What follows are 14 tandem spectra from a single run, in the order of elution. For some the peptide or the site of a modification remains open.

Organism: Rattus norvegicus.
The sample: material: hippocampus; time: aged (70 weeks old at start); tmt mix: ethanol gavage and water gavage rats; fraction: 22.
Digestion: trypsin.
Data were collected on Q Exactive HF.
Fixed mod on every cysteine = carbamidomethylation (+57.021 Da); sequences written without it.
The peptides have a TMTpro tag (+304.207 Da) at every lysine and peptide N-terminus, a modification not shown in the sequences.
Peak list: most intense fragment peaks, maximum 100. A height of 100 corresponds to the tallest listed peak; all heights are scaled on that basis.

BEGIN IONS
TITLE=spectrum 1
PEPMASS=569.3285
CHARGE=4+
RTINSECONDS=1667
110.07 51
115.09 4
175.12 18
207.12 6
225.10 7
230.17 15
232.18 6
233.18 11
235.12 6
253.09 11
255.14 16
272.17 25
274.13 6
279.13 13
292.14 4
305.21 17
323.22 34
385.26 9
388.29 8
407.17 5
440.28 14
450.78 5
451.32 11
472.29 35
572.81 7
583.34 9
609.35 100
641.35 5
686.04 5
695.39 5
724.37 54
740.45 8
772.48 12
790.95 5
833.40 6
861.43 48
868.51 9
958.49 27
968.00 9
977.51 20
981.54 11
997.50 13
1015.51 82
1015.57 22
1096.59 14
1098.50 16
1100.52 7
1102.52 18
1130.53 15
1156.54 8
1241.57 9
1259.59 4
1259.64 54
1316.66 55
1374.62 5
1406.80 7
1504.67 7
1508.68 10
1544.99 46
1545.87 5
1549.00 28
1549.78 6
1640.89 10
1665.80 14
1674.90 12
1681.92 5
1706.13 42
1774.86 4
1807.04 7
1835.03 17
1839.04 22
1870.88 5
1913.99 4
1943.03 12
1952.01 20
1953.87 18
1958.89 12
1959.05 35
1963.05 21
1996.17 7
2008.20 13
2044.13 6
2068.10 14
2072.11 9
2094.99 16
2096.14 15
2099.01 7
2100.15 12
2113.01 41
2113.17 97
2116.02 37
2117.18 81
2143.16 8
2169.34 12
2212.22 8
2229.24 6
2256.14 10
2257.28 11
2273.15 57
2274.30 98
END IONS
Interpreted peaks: none made
Match: no peptide assigned
Measured neutral mass: 2273.285 Da

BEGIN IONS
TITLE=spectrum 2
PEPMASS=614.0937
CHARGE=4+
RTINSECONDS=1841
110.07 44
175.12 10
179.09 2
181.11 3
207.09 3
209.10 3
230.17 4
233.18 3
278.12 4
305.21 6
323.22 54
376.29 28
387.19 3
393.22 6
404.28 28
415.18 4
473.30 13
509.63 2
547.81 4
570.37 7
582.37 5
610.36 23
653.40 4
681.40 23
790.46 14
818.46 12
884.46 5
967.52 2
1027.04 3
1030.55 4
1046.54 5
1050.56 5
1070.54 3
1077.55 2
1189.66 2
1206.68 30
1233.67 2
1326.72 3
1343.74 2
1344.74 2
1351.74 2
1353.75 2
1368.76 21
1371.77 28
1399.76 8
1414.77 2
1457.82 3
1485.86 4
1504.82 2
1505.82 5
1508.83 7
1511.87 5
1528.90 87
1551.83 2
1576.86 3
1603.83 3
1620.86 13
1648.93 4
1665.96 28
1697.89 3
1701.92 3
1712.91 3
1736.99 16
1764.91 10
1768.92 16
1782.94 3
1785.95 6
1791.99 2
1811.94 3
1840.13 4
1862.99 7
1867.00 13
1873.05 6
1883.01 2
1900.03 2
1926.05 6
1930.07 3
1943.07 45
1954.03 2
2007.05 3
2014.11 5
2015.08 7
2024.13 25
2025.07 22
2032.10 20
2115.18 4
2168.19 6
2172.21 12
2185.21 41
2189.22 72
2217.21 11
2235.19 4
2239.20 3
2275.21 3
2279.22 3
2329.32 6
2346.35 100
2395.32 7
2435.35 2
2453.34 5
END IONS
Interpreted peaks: none made
Match: not identified
Measured neutral mass: 2452.346 Da

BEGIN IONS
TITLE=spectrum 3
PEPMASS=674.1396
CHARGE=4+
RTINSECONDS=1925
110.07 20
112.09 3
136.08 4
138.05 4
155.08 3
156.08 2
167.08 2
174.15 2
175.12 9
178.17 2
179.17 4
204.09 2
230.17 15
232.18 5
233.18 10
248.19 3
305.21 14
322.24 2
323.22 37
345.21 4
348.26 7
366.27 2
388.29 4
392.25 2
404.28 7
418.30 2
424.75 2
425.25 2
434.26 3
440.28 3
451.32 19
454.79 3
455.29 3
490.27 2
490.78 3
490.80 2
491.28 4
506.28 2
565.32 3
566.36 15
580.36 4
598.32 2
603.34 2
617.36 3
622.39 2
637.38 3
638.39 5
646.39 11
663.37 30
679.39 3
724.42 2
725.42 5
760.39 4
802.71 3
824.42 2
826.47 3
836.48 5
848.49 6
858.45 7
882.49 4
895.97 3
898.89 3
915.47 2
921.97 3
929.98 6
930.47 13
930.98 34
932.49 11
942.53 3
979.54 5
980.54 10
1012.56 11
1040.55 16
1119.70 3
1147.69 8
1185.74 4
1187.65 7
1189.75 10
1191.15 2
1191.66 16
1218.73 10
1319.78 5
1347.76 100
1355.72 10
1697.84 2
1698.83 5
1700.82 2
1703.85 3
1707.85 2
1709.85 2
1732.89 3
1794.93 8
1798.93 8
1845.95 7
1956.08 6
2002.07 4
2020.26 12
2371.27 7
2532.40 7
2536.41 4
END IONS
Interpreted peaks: none made
Match: unknown
Measured neutral mass: 2692.529 Da

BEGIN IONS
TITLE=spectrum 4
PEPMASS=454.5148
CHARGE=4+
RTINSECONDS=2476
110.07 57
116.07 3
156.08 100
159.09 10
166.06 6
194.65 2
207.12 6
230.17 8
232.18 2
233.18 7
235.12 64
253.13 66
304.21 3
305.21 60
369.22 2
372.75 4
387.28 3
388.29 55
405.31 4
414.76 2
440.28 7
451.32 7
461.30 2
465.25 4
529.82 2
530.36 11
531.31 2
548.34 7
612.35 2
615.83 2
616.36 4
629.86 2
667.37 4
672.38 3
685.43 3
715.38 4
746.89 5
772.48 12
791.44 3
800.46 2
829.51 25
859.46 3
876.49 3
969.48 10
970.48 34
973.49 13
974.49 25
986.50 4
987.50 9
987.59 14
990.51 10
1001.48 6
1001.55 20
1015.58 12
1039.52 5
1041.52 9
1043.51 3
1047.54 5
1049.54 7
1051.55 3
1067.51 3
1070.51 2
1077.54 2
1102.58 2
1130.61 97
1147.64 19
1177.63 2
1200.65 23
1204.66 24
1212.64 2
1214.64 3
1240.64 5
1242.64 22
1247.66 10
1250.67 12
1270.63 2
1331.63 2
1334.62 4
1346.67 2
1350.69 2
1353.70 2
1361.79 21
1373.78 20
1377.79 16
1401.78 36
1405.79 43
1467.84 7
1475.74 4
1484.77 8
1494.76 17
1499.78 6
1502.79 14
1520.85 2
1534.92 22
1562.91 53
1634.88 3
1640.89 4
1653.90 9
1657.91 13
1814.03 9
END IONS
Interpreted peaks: none made
Match: unknown
Measured neutral mass: 1814.030 Da

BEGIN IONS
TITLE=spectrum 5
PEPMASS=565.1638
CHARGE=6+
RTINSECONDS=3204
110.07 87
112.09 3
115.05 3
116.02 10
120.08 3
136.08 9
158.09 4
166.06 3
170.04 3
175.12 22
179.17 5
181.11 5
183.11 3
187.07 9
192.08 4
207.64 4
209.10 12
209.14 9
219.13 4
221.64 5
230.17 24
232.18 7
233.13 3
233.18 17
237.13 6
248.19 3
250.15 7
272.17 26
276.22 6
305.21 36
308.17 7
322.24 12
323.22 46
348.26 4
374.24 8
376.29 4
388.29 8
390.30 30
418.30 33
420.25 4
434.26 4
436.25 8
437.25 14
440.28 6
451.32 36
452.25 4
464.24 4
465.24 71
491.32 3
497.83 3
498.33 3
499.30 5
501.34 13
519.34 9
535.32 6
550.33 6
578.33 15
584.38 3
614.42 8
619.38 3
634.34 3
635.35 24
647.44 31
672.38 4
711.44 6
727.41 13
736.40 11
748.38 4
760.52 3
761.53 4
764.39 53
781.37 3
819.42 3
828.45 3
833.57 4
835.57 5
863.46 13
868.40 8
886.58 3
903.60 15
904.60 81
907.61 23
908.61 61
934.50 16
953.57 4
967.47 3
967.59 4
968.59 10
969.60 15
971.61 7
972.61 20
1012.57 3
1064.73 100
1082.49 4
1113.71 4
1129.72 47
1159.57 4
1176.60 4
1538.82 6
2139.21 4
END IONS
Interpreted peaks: none made
Match: none found
Measured neutral mass: 3384.939 Da

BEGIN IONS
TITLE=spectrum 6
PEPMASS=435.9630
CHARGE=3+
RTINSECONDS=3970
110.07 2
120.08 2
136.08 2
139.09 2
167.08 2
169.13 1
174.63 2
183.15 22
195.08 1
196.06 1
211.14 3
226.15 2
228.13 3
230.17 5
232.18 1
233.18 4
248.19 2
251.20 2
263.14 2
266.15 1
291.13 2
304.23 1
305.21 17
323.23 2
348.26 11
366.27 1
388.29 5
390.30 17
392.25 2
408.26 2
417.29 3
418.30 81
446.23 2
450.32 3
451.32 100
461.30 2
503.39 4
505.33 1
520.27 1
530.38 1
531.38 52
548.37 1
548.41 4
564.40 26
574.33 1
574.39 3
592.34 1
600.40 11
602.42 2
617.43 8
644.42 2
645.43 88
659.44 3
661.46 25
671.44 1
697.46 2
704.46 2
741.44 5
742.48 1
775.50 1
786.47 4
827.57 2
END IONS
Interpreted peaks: 451.32 y1 | 704.46 y4 | 775.50 y5 | 418.30 b1 | 531.38 b2 | 602.42 b3 | 390.30 a1 | 503.39 a2 | 305.21 tag ion
Match: ILAPGVK
Conf.: 35%
Measured neutral mass: 1304.867 Da

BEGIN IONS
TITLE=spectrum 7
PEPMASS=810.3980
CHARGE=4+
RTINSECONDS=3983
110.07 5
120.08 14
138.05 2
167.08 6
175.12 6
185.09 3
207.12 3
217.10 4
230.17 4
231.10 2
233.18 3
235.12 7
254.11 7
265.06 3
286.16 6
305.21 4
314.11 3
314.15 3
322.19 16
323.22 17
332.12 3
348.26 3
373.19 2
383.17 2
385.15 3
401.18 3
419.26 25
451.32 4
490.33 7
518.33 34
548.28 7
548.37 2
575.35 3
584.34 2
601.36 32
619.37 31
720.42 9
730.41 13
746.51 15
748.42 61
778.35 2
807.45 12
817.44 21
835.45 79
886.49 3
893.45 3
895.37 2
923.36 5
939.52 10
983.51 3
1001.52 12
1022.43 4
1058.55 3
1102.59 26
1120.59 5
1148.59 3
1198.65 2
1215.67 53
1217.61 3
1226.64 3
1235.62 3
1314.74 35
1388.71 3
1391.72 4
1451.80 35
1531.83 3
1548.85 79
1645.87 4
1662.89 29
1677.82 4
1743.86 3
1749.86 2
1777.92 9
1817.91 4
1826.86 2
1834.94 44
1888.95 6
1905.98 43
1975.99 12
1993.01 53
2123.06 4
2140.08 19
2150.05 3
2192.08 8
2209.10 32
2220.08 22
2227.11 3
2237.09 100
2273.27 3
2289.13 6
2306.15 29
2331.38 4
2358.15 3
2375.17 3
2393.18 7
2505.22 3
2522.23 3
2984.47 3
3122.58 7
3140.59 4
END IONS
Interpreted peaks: none made
Match: not identified
Measured neutral mass: 3237.563 Da

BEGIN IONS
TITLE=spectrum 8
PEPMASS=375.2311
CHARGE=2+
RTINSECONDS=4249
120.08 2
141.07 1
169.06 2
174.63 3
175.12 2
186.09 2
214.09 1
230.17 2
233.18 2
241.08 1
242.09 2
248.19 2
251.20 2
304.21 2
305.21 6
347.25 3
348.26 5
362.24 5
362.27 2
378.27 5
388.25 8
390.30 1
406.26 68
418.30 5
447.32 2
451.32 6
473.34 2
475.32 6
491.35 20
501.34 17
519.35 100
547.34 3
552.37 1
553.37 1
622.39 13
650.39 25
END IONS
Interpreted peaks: none made
Match: none found
Measured neutral mass: 748.448 Da

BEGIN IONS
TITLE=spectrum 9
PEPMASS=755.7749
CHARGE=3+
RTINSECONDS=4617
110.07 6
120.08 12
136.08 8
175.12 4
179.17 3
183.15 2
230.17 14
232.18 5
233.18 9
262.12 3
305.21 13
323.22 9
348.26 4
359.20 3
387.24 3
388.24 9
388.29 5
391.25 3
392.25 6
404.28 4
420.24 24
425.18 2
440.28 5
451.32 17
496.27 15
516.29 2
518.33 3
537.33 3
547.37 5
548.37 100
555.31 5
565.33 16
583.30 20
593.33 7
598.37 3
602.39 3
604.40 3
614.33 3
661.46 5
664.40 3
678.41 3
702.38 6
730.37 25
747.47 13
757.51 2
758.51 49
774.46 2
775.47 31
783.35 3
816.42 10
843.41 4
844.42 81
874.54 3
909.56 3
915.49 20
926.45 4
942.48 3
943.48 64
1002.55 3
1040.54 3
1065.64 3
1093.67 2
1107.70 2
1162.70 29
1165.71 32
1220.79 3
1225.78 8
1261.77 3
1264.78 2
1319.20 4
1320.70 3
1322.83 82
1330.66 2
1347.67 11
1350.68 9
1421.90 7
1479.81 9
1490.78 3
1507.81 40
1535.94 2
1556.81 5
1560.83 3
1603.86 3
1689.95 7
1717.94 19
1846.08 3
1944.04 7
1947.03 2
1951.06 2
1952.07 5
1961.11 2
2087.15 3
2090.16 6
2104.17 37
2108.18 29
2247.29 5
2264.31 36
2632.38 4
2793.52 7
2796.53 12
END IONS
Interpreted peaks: none made
Match: unknown
Measured neutral mass: 2264.303 Da

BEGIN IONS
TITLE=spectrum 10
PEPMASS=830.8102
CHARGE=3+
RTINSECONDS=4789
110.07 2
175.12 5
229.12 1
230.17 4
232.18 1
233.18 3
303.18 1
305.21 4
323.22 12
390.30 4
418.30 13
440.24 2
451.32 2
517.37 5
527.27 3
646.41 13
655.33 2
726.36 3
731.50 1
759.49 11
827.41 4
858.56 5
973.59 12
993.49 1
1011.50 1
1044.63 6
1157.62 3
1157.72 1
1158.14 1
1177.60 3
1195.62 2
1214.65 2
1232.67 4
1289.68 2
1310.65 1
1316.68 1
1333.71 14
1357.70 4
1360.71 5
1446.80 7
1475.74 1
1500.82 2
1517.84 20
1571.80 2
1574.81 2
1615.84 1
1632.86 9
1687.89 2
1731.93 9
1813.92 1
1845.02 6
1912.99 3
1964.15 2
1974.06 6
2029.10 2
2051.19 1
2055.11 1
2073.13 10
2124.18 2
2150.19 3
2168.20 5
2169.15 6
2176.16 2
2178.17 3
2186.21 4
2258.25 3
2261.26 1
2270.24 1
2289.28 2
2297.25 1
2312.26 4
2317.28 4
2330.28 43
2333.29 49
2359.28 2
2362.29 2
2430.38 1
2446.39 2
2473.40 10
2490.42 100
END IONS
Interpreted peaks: none made
Match: unknown
Measured neutral mass: 2489.409 Da

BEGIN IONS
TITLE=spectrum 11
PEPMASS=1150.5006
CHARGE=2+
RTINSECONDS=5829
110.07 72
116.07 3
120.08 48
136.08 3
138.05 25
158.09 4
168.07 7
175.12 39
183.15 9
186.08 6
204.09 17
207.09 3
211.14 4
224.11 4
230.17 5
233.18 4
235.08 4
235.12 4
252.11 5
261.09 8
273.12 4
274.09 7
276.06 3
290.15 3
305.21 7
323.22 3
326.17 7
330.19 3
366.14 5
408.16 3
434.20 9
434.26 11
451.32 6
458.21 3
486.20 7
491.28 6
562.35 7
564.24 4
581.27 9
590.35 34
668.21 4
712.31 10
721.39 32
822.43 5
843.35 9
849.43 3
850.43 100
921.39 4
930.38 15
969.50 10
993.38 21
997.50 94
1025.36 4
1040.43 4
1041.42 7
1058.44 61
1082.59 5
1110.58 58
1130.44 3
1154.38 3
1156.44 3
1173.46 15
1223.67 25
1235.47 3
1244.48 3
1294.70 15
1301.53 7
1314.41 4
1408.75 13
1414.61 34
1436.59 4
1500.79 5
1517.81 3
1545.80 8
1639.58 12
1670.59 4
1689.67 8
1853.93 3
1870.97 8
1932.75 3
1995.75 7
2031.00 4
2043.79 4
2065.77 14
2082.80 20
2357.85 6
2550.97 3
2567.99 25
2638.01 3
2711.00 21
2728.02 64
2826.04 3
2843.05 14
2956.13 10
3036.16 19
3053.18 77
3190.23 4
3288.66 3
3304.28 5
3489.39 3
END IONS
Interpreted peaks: none made
Match: no reliable match
Measured neutral mass: 2298.987 Da

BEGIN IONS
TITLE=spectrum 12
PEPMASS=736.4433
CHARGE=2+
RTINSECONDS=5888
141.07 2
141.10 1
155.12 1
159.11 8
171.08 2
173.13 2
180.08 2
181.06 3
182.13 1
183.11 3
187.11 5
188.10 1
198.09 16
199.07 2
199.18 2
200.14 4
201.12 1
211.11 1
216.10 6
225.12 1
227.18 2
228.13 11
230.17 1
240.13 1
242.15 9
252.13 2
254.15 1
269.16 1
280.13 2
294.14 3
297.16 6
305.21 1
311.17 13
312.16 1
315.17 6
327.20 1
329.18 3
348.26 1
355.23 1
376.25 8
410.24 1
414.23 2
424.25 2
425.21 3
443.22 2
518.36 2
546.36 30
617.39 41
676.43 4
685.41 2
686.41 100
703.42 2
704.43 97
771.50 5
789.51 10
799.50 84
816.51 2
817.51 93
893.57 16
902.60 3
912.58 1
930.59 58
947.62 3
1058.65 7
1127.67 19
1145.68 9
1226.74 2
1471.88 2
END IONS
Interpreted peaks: none made
Match: unassigned
Measured neutral mass: 1470.872 Da

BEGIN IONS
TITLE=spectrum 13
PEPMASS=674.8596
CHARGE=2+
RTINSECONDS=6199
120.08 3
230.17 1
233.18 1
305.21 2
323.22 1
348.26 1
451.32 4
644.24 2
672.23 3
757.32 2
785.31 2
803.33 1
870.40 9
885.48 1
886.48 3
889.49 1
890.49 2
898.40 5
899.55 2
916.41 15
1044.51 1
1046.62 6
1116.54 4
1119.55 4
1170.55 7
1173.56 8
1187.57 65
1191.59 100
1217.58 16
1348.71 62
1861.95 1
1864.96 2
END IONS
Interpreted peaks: none made
Match: unknown
Measured neutral mass: 1347.705 Da

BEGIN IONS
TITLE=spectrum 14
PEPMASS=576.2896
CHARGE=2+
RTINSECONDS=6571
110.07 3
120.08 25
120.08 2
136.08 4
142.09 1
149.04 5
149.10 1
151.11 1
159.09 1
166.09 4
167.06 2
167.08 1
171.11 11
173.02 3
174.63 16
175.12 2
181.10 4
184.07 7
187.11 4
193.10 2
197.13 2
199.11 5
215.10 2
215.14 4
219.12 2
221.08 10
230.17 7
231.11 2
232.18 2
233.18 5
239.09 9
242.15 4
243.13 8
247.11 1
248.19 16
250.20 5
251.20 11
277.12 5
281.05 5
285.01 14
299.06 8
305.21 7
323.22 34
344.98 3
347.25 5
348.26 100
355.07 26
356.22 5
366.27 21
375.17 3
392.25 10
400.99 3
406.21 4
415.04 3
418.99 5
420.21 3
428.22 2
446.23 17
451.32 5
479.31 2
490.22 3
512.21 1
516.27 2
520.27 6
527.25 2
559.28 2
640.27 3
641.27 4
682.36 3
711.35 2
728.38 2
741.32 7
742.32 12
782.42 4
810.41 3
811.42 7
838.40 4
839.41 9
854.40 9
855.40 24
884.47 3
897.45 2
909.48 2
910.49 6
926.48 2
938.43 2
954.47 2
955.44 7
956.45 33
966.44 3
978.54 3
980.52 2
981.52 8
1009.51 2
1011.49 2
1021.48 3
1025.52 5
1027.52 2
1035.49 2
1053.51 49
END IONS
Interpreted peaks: none made
Match: unassigned
Measured neutral mass: 1150.565 Da